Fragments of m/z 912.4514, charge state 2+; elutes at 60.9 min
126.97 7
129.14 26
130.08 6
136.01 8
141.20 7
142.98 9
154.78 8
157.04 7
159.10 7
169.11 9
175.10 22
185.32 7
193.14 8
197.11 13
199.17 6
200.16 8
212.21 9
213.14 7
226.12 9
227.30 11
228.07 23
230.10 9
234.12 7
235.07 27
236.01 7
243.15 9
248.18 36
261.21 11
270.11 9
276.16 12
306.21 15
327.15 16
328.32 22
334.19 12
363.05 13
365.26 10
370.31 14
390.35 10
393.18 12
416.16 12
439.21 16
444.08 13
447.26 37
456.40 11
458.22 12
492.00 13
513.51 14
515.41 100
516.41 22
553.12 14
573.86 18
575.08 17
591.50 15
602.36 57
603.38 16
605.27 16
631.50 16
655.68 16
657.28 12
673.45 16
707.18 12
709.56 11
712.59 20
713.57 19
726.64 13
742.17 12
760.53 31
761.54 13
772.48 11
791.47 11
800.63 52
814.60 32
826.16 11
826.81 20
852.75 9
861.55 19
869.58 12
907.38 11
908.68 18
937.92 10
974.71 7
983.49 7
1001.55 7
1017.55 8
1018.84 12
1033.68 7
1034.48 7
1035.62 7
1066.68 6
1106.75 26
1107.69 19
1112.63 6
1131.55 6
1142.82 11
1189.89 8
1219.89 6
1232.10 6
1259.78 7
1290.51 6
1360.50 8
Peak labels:
ion	m/z
y2	248.18
y5	515.41
y6	602.36
y7	673.45
y8	760.53
y9	907.38
y11	1106.75
b2	235.07
b3	306.21
b4	363.05
b7	605.27
y1-H2O	129.14
y10-H2O	1017.55
y13-NH3	1259.78
b5-H2O	416.16
y5 M+1	516.41
y6 M+1	603.38
y8 M+1	761.54
y11 M+1	1107.69
Rank 1: M(+15.99)SAGANGIAQFSASPGITK
Assignment confidence: very strong, 99%
Close rivals: none
PTMs: oxidation on M1 | Calculated mass: 1822.8883 Da | Precursor error: -0.1 ppm | Explained intensity: 32% | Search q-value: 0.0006 | Protein: WSC domain-containing protein (FOXG_04802, A0A0J9UQJ8) | Neutral mass: 1822.888 Da

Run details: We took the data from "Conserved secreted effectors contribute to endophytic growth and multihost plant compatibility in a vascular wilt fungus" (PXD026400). The origin of the sample is Fusarium oxysporum f. sp. lycopersici 4287. Sample conditions: strain: 4287; extract: secreted proteins, 3 kDa cutoff concentrate, in-gel trypsin digest. Peptides were produced with trypsin as the protease. MS used: LTQ Orbitrap Elite. MS2 resolution: low (0.5 m/z tolerance).